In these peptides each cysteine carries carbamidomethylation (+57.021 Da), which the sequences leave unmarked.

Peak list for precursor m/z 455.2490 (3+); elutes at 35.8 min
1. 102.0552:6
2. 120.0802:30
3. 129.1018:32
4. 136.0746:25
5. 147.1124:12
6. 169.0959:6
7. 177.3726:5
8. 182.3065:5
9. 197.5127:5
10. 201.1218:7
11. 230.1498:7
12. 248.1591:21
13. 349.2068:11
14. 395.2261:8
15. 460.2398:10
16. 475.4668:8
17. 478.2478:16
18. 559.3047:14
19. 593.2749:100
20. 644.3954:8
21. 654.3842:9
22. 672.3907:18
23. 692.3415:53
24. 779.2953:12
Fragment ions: y1+ = 147.1124 | y2+ = 248.1591 | y3+ = 349.2068 | y4+ = 478.2478 | y5+ = 593.2749 | y6+ = 692.3415 | b2+ = 230.1498 | b5+ = 559.3047 | b6+ = 672.3907 | y1-H2O+ = 129.1018 | y4-H2O+ = 460.2398 | b6-H2O+ = 654.3842 | a6+ = 644.3954 | int SL = 201.1218 | Imm-E = 102.0552
Rank 1: TKLESLVDETTK (prob. 99%)
Elemental formula: C58H102N14O23
Theoretical neutral mass: 1362.7242 Da
Precursor mass error: +0.7 ppm
Matched intensity: 76%
Backbone bonds with an ion: 8 of 11
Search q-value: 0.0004
Protein match: Chromosome undetermined scaffold_33, whole genome shotgun sequence (Hsp70Pt01, Q3SD87)
Position in protein: 569-580
Taxon: Paramecium tetraurelia
Precursor neutral mass: 1362.725 Da
Order not fixed by the main ion series: T1-K2, L3-S5

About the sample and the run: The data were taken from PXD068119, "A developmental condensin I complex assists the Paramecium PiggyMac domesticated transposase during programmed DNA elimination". In terms of species, the sample is from Paramecium tetraurelia. Proximity-labelled proteins separated in gel; plugs destained, reduced (DTT), alkylated (IAA), trypsin digested, ZipTip desalted; nano-LC C18 98-min gradient on Q Exactive Plus, positive mode, Top20 HCD DDA. Proteolysis was carried out with trypsin.